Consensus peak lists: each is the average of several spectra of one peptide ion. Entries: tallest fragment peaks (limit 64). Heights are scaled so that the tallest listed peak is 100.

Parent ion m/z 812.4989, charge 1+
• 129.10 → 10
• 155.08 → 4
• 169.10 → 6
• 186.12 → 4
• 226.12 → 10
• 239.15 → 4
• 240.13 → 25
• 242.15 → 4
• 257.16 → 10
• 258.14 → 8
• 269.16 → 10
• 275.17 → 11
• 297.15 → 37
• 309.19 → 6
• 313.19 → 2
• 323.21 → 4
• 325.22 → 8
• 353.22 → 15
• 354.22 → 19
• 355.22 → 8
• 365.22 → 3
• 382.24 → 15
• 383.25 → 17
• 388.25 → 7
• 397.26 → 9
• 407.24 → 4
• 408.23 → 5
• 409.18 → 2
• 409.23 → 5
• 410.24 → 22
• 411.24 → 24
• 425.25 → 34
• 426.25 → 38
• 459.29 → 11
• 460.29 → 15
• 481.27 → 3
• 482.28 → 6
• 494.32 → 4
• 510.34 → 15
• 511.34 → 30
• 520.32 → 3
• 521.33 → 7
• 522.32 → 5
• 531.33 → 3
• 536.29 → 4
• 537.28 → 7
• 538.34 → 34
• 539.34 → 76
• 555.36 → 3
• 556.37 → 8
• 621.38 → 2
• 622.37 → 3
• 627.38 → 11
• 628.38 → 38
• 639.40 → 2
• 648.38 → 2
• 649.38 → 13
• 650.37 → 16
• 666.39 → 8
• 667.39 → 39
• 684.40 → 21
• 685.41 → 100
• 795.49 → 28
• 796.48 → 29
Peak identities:
y1-H2O+: 129.10
b2+: 186.12
GPA internal: 226.12
PAA internal: 240.13
y2-H2O+: 257.16
y2+: 275.17
GPAA internal: 297.15
AIQ internal: 313.19
PAAI internal: 353.22
y3+: 388.25
a5+: 397.26
b5-H2O+: 407.24
b5+: 425.25
y4+: 459.29
PAAIQ internal: 481.27
a6+: 510.34
b6-H2O+: 520.32
b6+: 538.34
y6+: 627.38
b7-H2O+: 648.38
b7+: 666.39
y7+: 684.40
Top hit: KGPAAIQK
ID confidence: 99%
Chemical formula: C36H65N11O10 | Theoretical neutral mass: 811.4916 Da | Matched intensity: 30% | From protein: Keratin, type I cytoskeletal 9 (KRT9, P35527) | Location: 192-199 | Protein's organism: Homo sapiens | Stretches of unproven order: P3-A4

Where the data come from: The sample originates from Homo sapiens. Method used for fragmentation: HCD.